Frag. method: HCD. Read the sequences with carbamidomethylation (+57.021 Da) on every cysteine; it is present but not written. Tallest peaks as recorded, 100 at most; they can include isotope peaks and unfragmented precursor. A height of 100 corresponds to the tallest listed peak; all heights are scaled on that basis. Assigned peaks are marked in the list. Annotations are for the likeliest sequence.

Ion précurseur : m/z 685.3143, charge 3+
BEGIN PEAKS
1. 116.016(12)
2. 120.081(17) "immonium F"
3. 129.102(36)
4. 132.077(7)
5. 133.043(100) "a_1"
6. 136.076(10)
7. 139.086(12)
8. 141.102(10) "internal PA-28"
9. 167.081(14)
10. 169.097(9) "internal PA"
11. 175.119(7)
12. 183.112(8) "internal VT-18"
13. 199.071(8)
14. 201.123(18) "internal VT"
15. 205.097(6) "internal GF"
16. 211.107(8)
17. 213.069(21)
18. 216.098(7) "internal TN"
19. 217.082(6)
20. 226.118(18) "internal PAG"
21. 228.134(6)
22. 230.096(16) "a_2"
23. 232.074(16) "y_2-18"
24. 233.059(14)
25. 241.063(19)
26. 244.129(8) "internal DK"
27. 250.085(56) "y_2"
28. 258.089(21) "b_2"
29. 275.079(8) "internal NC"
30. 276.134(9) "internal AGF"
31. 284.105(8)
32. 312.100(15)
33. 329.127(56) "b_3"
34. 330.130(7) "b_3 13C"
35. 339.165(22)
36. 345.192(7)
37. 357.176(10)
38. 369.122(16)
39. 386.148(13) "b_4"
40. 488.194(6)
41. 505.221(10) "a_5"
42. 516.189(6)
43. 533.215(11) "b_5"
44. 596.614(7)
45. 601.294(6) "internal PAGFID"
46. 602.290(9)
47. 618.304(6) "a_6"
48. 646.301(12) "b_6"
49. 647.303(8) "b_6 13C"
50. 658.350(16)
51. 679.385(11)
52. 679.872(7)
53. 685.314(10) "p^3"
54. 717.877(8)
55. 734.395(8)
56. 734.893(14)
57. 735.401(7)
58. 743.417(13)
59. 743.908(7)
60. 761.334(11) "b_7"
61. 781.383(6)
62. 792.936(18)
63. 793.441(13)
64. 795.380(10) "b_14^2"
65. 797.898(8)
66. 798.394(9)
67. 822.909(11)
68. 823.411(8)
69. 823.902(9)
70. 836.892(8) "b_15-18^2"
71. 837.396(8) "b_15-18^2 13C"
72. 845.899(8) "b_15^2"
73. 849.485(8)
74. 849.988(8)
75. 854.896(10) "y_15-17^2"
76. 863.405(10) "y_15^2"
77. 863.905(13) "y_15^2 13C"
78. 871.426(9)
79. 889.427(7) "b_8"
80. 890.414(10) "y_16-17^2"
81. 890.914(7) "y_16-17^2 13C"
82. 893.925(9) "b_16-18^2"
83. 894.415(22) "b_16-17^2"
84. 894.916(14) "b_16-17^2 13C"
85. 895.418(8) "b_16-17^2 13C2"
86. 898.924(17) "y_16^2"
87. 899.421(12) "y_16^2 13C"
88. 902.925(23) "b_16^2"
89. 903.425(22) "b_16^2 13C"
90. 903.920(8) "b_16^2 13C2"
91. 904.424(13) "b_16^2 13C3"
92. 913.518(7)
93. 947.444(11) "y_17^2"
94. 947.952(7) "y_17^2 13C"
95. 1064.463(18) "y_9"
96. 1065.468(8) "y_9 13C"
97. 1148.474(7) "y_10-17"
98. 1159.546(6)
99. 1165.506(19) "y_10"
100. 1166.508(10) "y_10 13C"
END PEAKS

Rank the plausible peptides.
CPAGFIDKTCSRPVTNCA - 99%

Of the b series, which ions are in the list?
b2, b3, b4, b5, b6, b7, b8, b14, b15 and b16.

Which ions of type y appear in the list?
y2, y9, y10, y15, y16 and y17.

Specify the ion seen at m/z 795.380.
Ion b_14^2 is the peak at m/z 795.380: the first 14 residues (CPAGFIDKTCSRPV), charge 2+.

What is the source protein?
Protein delta homolog 1 (DLK1, P80370), residues 196 to 213.